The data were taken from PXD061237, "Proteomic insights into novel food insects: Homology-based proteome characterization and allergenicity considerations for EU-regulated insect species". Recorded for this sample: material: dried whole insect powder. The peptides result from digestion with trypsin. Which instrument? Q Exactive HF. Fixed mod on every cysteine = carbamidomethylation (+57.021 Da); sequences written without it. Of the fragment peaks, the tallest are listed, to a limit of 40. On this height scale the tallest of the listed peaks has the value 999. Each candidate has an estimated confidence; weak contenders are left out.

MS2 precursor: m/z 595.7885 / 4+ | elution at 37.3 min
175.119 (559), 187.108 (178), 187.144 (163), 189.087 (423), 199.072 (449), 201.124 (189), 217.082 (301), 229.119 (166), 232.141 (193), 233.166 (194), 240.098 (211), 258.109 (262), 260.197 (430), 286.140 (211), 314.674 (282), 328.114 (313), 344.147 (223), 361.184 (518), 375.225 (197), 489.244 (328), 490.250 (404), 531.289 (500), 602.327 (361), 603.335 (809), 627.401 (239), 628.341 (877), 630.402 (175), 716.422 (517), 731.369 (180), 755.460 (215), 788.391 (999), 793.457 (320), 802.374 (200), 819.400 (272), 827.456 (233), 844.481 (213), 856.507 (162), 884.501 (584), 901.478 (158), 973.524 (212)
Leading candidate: no confident match
Observed mass: 2379.125 Da